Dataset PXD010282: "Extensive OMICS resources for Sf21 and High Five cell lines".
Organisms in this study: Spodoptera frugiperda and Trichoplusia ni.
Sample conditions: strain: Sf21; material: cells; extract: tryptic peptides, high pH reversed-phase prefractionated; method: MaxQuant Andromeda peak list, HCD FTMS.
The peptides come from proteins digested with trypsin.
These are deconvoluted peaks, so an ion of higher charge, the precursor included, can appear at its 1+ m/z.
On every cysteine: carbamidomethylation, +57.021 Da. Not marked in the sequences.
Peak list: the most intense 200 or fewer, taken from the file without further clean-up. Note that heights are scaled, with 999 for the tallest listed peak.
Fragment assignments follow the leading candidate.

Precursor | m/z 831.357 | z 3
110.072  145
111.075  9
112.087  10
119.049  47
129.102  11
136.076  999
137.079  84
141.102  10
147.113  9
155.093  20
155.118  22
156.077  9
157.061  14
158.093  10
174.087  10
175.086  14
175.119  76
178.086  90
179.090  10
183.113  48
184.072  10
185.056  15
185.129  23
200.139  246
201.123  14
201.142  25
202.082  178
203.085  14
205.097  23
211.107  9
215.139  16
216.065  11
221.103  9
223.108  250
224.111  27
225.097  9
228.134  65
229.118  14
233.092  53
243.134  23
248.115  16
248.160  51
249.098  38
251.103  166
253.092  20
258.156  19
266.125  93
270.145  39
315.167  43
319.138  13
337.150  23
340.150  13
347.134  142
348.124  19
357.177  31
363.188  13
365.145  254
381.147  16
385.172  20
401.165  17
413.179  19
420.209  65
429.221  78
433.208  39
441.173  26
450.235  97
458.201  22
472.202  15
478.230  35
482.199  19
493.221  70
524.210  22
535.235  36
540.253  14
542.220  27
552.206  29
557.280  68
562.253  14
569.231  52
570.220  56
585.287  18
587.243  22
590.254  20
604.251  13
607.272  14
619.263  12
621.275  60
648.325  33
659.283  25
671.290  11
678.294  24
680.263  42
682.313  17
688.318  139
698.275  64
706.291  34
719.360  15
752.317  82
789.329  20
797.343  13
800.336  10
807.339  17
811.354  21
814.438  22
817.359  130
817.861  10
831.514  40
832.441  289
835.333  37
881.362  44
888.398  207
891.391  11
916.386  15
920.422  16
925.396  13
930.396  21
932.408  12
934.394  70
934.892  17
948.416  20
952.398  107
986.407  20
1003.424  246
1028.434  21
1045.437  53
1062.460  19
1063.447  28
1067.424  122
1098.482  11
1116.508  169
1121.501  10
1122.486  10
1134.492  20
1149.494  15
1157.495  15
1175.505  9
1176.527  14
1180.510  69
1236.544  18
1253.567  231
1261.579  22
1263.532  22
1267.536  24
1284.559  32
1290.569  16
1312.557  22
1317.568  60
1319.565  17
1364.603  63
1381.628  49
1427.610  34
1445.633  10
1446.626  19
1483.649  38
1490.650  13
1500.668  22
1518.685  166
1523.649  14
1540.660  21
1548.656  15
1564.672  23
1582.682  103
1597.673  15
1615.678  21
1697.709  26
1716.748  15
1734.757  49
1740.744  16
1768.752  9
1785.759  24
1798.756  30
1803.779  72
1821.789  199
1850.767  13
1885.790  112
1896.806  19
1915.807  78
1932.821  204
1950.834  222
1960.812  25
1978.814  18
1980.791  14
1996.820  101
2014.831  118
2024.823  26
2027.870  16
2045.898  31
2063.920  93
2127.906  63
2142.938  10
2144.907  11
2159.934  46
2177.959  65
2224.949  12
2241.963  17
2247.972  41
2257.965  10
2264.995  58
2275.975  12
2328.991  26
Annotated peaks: 110.072 -> imm. H | 111.075 -> imm. H isotope | 112.087 -> imm. R-NH3 | 136.076 -> imm. Y | 137.079 -> imm. Y isotope | 158.093 -> y1-NH3 | 174.087 -> int. SN-CO | 175.119 -> y1 | 184.072 -> int. SN-H2O | 200.139 -> int. NI-CO | 201.123 -> int. LD-CO | 201.142 -> int. NI-CO isotope | 202.082 -> int. SN | 203.085 -> int. SN isotope | 215.139 -> int. IE-CO | 223.108 -> a2 | 224.111 -> a2 isotope | 225.097 -> int. DH-CO | 228.134 -> int. NI | 229.118 -> int. LD | 233.092 -> b2-H2O | 243.134 -> int. IE | 251.103 -> b2 | 253.092 -> int. DH | 258.156 -> y2-CH4SO | 266.125 -> int. HQ | 315.167 -> int. SNI | 337.150 -> a3 | 347.134 -> b3-H2O | 357.177 -> int. NIE | 365.145 -> b3 | 429.221 -> y4-CH4SO | 441.173 -> int. STDH | 450.235 -> a4 | 478.230 -> b4 | 482.199 -> int. TDHQ | 493.221 -> y4 | 557.280 -> y5-CH4SO | 604.251 -> y5-NH3 | 607.272 -> b5 | 621.275 -> y5 | 659.283 -> y11(2+) | 688.318 -> y6-CH4SO | 752.317 -> y6 | 797.343 -> b14-H2O(2+) | 817.359 -> y7-CH4SO | 881.362 -> y7 | 888.398 -> y8-CH4SO | 934.394 -> y8-H2O | 952.398 -> y8 | 1003.424 -> y9-CH4SO | 1067.424 -> y9 | 1116.508 -> y10-CH4SO | 1157.495 -> b10-H2O | 1175.505 -> b10 | 1180.510 -> y10 | 1253.567 -> y11-CH4SO | 1284.559 -> a11 | 1312.557 -> b11 | 1317.568 -> y11 | 1381.628 -> y12-CH4SO | 1427.610 -> y12-H2O | 1445.633 -> y12 | 1518.685 -> y13-CH4SO | 1523.649 -> b13-NH3 | 1540.660 -> b13 | 1564.672 -> y13-H2O | 1582.682 -> y13 | 1697.709 -> y14 | 1734.757 -> y15-CH4SO | 1740.744 -> b15 | 1798.756 -> y15 | 1821.789 -> y16-CH4SO | 1885.790 -> y16 | 1950.834 -> y17-CH4SO | 1996.820 -> y17-H2O | 2014.831 -> y17 | 2063.920 -> y18-CH4SO | 2127.906 -> y18 | 2177.959 -> y19-CH4SO | 2224.949 -> y19-NH3 | 2241.963 -> y19 | 2264.995 -> y20-CH4SO | 2328.991 -> y20
Ranking:
- YSNIESTDHQHLDAEMQGNM(+15.99)R - 98%
PTMs: oxidation on M20
Monoisotopic mass: 2491.0492 Da
Share of listed intensity explained: 69%
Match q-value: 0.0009
Measured neutral mass: 2491.049 Da
Residues whose order the peaks leave open: G18-M20